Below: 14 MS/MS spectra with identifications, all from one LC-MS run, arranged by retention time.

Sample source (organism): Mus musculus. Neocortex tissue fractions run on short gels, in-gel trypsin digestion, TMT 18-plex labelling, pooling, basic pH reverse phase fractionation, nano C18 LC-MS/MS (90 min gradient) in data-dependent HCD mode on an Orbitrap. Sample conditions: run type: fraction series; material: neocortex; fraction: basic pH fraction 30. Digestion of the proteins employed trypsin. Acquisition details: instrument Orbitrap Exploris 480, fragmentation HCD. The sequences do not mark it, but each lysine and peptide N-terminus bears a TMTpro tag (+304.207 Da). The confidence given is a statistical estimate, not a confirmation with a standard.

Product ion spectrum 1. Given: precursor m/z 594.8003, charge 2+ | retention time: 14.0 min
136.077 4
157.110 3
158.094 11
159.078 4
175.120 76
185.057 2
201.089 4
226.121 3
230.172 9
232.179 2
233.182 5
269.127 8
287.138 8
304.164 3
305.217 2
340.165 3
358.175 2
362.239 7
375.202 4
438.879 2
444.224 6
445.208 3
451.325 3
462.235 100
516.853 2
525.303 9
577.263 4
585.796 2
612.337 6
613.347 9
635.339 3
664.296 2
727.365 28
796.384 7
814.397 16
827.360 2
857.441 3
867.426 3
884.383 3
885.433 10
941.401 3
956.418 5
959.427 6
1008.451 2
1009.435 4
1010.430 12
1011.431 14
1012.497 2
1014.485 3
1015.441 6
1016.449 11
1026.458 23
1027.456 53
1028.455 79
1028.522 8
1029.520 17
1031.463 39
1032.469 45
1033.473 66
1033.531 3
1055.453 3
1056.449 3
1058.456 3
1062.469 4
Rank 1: GYSDSAER
Match probability: 99%
Alternative assignments: none close
Marked peaks: 136.077 -> immonium Y; 157.110 -> y1-H2O; 158.094 -> y1-NH3; 175.120 -> y1; 287.138 -> y2-NH3; 304.164 -> y2; 305.217 -> intact tag; 358.175 -> y3-NH3; 362.239 -> b1; 375.202 -> y3; 444.224 -> y4-H2O; 445.208 -> y4-NH3; 462.235 -> y4; 525.303 -> b2; 577.263 -> y5; 585.796 -> p-H2O²⁺; 612.337 -> b3; 664.296 -> y6; 727.365 -> b4; 796.384 -> b5-H2O; 814.397 -> b5; 827.360 -> y7; 857.441 -> a6; 867.426 -> b6-H2O; 885.433 -> b6; 1014.485 -> b7

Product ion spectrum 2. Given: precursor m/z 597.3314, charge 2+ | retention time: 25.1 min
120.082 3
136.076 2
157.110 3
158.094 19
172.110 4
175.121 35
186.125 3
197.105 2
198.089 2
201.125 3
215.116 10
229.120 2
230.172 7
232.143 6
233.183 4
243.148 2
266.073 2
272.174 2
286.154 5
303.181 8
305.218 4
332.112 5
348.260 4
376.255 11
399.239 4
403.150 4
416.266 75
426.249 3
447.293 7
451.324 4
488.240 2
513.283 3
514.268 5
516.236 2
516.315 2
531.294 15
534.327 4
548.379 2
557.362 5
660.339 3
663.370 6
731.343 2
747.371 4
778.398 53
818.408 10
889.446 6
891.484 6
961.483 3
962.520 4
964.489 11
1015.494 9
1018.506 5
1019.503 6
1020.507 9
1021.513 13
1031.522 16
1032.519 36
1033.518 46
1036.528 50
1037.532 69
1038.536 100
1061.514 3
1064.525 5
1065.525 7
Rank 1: AASEDLAGR
Match probability: 99%
Alternative assignments: none close
Marked peaks: 157.110 -> y1-H2O; 158.094 -> y1-NH3; 175.121 -> y1; 215.116 -> y2-NH3; 232.143 -> y2; 286.154 -> y3-NH3; 303.181 -> y3; 305.218 -> intact tag; 332.112 -> int SED; 348.260 -> a1; 376.255 -> b1; 399.239 -> y4-NH3; 403.150 -> int ASED; 416.266 -> y4; 447.293 -> b2; 513.283 -> y5-H2O; 514.268 -> y5-NH3; 516.315 -> b3-H2O; 531.294 -> y5; 534.327 -> b3; 660.339 -> y6; 663.370 -> b4; 747.371 -> y7; 778.398 -> b5; 818.408 -> y8; 891.484 -> b6; 962.520 -> b7

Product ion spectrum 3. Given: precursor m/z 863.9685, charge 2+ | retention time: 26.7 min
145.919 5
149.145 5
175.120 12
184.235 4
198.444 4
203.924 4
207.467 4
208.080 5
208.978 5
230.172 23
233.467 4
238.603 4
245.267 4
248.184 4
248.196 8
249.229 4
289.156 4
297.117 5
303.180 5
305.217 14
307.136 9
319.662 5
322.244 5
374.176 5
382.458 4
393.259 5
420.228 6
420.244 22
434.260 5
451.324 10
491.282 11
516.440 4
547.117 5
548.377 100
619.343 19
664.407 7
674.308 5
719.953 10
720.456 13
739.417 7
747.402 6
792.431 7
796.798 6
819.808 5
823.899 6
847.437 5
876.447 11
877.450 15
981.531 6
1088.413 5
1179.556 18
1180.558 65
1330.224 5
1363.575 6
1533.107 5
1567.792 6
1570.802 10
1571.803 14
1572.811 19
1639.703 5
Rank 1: DAQQESTDPK
Match probability: 99%
Alternative assignments: none close
Marked peaks: 305.217 -> intact tag; 420.244 -> b1; 451.324 -> y1; 491.282 -> b2; 548.377 -> y2; 619.343 -> b3; 747.402 -> b4; 876.447 -> b5; 1179.556 -> b8

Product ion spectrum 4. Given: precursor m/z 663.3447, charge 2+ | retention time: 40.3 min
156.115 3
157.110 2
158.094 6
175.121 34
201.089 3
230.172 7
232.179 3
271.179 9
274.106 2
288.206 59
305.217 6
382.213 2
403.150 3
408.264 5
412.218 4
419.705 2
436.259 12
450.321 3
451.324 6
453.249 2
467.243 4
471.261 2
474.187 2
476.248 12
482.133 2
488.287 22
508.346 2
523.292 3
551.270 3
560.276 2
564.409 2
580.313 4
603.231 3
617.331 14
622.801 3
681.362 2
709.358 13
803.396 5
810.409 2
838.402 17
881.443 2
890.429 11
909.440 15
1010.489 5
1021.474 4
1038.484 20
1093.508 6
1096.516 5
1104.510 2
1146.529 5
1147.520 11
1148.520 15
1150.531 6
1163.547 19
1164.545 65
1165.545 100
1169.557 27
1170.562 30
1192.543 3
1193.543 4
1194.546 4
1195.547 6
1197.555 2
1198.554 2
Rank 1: MSGEEAEIR
Match probability: 99%
Alternative assignments: none close
Marked peaks: 157.110 -> y1-H2O; 158.094 -> y1-NH3; 175.121 -> y1; 271.179 -> y2-NH3; 274.106 -> int SGE; 288.206 -> y2; 305.217 -> intact tag; 403.150 -> int SGEE; 408.264 -> a1; 436.259 -> b1; 471.261 -> y4-NH3; 488.287 -> y4; 523.292 -> b2; 580.313 -> b3; 617.331 -> y5; 681.362 -> a4; 709.358 -> b4; 803.396 -> y7; 810.409 -> a5; 838.402 -> b5; 881.443 -> a6; 890.429 -> y8; 909.440 -> b6; 1010.489 -> a7; 1038.484 -> b7

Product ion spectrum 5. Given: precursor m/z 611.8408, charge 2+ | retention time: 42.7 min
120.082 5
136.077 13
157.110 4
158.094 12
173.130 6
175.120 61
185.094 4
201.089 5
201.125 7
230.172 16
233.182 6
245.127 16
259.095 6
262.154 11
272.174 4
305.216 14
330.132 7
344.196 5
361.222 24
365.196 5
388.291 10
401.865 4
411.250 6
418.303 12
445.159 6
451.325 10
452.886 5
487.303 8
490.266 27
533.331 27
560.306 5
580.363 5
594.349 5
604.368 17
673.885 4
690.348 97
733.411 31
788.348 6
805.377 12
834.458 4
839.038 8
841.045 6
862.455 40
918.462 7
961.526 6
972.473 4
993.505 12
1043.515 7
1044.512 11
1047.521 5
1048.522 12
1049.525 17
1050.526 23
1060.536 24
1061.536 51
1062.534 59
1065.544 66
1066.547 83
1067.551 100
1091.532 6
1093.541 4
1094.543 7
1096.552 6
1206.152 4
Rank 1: LDAEEVSR
Match probability: 99%
Alternative assignments: none close
Marked peaks: 157.110 -> y1-H2O; 158.094 -> y1-NH3; 175.120 -> y1; 245.127 -> y2-NH3; 262.154 -> y2; 305.216 -> intact tag; 330.132 -> int AEE; 344.196 -> y3-NH3; 361.222 -> y3; 418.303 -> b1; 445.159 -> int DAEE; 490.266 -> y4; 533.331 -> b2; 604.368 -> b3; 690.348 -> y6; 733.411 -> b4; 788.348 -> y7-NH3; 805.377 -> y7; 834.458 -> a5; 862.455 -> b5; 961.526 -> b6

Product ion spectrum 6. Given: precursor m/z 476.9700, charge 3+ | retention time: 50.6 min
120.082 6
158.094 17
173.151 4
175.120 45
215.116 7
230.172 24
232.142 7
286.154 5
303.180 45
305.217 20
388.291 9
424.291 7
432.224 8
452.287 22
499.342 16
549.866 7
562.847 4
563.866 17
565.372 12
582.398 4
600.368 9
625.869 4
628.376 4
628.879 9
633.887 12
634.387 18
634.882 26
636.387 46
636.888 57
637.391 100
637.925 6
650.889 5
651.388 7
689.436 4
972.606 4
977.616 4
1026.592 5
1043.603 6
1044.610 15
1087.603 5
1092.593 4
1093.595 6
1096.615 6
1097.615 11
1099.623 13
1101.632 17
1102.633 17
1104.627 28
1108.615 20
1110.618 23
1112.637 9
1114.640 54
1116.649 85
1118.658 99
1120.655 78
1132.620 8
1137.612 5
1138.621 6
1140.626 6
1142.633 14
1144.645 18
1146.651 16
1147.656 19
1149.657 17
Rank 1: FLKEAGR
Match probability: 99%
Alternative assignments: none close
Marked peaks: 120.082 -> immonium F; 158.094 -> y1-NH3; 175.120 -> y1; 215.116 -> y2-NH3; 232.142 -> y2; 286.154 -> y3-NH3; 303.180 -> y3; 305.217 -> intact tag; 424.291 -> a1; 432.224 -> y4; 452.287 -> b1; 499.342 -> b3²⁺; 563.866 -> b4²⁺; 565.372 -> b2; 977.616 -> y6

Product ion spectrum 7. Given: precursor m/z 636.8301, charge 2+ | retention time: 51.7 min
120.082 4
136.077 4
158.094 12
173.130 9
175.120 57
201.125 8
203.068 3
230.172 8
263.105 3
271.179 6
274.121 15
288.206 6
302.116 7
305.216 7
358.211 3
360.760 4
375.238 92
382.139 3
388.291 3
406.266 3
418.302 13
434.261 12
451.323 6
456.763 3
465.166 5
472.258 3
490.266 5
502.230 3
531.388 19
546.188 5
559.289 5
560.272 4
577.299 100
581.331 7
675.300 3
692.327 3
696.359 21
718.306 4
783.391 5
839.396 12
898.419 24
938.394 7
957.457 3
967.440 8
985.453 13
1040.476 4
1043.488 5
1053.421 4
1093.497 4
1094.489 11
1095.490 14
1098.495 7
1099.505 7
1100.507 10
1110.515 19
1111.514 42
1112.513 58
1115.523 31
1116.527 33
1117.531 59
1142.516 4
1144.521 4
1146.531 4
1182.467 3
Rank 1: EFDSDSLR
Match probability: 99%
Alternative assignments: none close
Marked peaks: 120.082 -> immonium F; 158.094 -> y1-NH3; 173.130 -> int SL-CO; 175.120 -> y1; 201.125 -> int SL; 203.068 -> int DS; 263.105 -> int FD; 271.179 -> y2-NH3; 288.206 -> y2; 305.216 -> intact tag; 358.211 -> y3-NH3; 375.238 -> y3; 406.266 -> a1; 434.261 -> b1; 465.166 -> int FDSD; 472.258 -> y4-H2O; 490.266 -> y4; 559.289 -> y5-H2O; 560.272 -> y5-NH3; 577.299 -> y5; 581.331 -> b2; 675.300 -> y6-NH3; 692.327 -> y6; 696.359 -> b3; 783.391 -> b4; 839.396 -> y7; 898.419 -> b5; 957.457 -> a6; 967.440 -> b6-H2O; 985.453 -> b6

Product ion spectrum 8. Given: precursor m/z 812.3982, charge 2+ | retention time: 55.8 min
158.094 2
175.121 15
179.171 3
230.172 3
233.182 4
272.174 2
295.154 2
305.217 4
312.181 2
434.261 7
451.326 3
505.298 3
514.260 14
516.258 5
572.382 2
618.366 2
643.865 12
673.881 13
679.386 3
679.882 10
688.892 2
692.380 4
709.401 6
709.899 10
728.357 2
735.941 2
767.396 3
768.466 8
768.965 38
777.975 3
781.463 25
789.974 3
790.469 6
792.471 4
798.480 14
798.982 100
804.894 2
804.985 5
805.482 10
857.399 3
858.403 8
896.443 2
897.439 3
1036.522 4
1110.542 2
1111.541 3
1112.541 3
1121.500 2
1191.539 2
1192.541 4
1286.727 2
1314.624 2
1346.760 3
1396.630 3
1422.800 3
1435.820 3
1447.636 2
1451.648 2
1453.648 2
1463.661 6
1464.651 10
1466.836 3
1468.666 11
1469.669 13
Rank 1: EAFDEVDMAHR
Match probability: 90%
Alternative assignments: none close
Marked peaks: 158.094 -> y1-NH3; 175.121 -> y1; 295.154 -> y2-NH3; 305.217 -> intact tag; 312.181 -> y2; 434.261 -> b1; 505.298 -> b2; 514.260 -> y4; 728.357 -> y6; 767.396 -> b4; 857.399 -> y7; 896.443 -> b5; 897.439 -> b5 iso1; 1110.542 -> b7

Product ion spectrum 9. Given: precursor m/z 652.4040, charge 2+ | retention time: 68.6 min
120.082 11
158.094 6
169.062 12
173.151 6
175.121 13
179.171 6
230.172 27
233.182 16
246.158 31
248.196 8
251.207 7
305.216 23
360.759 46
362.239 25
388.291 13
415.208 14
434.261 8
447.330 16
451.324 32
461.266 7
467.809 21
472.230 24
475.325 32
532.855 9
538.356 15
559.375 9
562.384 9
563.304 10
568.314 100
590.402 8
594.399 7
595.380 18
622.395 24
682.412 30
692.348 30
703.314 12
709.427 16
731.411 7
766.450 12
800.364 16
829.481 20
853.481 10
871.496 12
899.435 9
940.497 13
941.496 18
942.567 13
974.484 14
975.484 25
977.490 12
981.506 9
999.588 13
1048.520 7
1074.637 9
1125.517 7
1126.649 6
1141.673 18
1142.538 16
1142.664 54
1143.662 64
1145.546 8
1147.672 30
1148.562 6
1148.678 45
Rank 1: GLFSGSK
Match probability: 99%
Alternative assignments: none close
Marked peaks: 120.082 -> immonium F; 305.216 -> intact tag; 362.239 -> b1; 447.330 -> a2; 451.324 -> y1; 475.325 -> b2; 538.356 -> y2; 594.399 -> a3; 595.380 -> y3; 622.395 -> b3; 682.412 -> y4; 709.427 -> b4; 766.450 -> b5; 829.481 -> y5; 853.481 -> b6; 942.567 -> y6

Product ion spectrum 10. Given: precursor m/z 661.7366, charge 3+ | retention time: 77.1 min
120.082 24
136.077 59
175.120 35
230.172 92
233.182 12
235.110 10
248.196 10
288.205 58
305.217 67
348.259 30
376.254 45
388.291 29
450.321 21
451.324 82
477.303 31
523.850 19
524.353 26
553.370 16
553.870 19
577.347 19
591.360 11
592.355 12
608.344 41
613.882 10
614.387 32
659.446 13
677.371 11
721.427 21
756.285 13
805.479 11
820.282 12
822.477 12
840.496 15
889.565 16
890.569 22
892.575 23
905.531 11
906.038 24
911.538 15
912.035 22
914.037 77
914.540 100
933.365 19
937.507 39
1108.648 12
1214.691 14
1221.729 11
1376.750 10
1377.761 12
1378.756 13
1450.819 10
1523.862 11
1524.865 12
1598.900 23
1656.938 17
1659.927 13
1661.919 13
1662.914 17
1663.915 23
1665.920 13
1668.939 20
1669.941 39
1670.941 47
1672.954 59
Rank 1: ATMLTDKYK
Match probability: 99%
Alternative assignments: none close
Marked peaks: 136.077 -> immonium Y; 305.217 -> intact tag; 348.259 -> a1; 376.254 -> b1; 451.324 -> y1; 477.303 -> b2; 523.850 -> y3²⁺; 608.344 -> b3; 614.387 -> y2; 721.427 -> b4; 822.477 -> b5; 937.507 -> b6

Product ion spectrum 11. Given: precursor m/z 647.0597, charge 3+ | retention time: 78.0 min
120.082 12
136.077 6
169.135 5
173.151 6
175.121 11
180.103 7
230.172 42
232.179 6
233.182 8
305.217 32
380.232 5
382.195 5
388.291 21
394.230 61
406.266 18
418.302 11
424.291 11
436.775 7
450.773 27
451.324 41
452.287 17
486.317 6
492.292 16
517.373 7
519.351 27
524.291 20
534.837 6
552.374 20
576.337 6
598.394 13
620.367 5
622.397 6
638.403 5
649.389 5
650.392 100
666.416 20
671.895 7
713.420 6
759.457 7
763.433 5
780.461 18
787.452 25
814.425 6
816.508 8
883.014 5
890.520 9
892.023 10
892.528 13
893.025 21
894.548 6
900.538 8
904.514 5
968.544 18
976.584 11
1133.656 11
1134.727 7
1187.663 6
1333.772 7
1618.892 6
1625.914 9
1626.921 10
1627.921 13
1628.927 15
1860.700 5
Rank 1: FSKPTGDFK
Match probability: 90%
Alternative assignments: none close
Marked peaks: 120.082 -> immonium F; 305.217 -> intact tag; 424.291 -> a1; 451.324 -> y1; 452.287 -> b1; 486.317 -> b3²⁺; 598.394 -> y2; 713.420 -> y3; 968.544 -> y6

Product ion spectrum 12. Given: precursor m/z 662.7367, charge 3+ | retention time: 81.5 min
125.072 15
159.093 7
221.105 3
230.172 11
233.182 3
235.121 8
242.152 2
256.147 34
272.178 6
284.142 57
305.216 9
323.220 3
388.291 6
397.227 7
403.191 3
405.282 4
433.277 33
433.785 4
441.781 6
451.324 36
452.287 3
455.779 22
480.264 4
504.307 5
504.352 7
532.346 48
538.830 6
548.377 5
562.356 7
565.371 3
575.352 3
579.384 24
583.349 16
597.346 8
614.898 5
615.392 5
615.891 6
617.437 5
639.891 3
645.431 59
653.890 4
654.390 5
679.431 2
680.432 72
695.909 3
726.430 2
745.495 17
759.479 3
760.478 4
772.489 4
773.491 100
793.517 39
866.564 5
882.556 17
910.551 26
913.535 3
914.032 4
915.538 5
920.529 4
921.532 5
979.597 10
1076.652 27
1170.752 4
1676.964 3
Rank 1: QVLQHPWITQK
Match probability: 99%
Alternative assignments: none close
Marked peaks: 159.093 -> immonium W; 235.121 -> int HP; 242.152 -> int LQ; 256.147 -> int PW-CO; 284.142 -> int PW; 305.216 -> intact tag; 397.227 -> int PWI; 405.282 -> a1; 433.277 -> b1; 451.324 -> y1; 455.779 -> b5²⁺; 504.307 -> b6²⁺; 504.352 -> a2; 532.346 -> b2; 538.830 -> y6²⁺; 562.356 -> y2-NH3; 579.384 -> y2; 597.346 -> b7²⁺; 617.437 -> a3; 645.431 -> b3; 653.890 -> b8²⁺; 654.390 -> b8²⁺ iso1; 680.432 -> y3; 745.495 -> a4; 773.491 -> b4; 793.517 -> y4; 882.556 -> a5; 910.551 -> b5; 979.597 -> y5; 1076.652 -> y6

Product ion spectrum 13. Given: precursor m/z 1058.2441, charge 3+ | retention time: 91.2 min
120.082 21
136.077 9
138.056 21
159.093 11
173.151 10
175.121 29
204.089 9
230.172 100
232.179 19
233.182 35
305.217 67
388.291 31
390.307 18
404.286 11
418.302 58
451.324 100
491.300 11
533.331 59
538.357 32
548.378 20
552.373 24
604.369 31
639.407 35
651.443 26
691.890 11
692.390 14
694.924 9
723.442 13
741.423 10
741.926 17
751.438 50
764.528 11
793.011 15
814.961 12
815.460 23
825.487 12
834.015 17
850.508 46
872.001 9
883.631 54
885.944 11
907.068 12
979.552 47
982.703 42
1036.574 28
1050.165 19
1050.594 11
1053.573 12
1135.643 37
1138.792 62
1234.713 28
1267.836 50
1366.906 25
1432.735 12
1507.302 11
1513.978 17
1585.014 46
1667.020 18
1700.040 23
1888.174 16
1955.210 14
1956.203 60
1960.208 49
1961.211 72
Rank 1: WSEGGKEVFISGSFNNWSTK
Match probability: 90%
Alternative assignments: none close
Marked peaks: 120.082 -> immonium F; 159.093 -> immonium W; 305.217 -> intact tag; 451.324 -> y1; 491.300 -> b1; 552.373 -> y2; 639.407 -> y3; 691.890 -> b7²⁺; 692.390 -> b7²⁺ iso1; 741.423 -> b8²⁺; 741.926 -> b8²⁺ iso1; 814.961 -> b9²⁺; 815.460 -> b9²⁺ iso1; 825.487 -> y4; 1053.573 -> y6

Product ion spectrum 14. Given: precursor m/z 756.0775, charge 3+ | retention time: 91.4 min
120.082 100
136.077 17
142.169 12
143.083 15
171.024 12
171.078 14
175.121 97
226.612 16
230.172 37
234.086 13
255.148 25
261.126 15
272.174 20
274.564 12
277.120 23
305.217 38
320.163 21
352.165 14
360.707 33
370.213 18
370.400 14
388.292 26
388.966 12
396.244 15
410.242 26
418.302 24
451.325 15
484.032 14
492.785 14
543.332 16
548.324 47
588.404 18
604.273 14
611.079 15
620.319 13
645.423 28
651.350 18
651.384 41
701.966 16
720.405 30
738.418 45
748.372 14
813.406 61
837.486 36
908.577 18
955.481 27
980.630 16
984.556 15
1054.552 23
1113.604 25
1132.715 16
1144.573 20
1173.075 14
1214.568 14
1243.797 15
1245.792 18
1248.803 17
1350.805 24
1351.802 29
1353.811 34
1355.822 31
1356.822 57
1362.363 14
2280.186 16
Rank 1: AFQSVFEVVAAPGSPYHR
Match probability: 99%
Alternative assignments: none close
Marked peaks: 120.082 -> immonium F; 136.077 -> immonium Y; 175.121 -> y1; 305.217 -> intact tag; 651.384 -> b3; 720.405 -> b4-H2O; 738.418 -> b4; 813.406 -> y7; 837.486 -> b5; 955.481 -> y9; 984.556 -> b6; 1054.552 -> y10; 1113.604 -> b7